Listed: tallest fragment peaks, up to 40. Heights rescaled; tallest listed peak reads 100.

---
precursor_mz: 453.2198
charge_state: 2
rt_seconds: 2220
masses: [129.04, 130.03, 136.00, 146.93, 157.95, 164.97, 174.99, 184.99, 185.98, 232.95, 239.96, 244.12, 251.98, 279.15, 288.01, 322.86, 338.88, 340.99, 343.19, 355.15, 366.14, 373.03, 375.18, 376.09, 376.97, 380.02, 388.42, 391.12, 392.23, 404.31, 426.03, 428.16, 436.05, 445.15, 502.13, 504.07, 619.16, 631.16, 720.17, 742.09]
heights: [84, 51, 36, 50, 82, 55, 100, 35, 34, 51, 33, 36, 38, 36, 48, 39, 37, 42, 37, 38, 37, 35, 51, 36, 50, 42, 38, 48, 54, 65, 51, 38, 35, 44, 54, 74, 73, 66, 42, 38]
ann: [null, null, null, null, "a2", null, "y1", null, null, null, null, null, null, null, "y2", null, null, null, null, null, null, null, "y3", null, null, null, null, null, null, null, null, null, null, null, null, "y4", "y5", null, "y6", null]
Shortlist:
  NATDESLR [almost certain]
Chemical formula: C35H60N12O16
Calculated monoisotopic mass: 904.4250 Da
Mass error: +0.0 ppm
Explained intensity: 24%
Backbone bonds with an ion: 6 of 7
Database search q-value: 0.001
Source protein: Glycerol-3-phosphate acyltransferase 1, mitochondrial (GPAM, Q9HCL2)
Residues: 454-461
Taxon: Homo sapiens
Precursor neutral mass: 904.425 Da
Order not shown by the fragments: N1-A2

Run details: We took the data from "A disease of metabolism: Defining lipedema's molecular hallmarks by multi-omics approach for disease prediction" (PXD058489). The origin of the sample is Homo sapiens. Experimental condition: run type: fraction series; material: subcutaneous adipose tissue; fraction: gel slice 1. Proteolytic enzyme: trypsin. Instrument of acquisition: Orbitrap Fusion Lumos. Expect fragment mass errors of up to 0.5 m/z.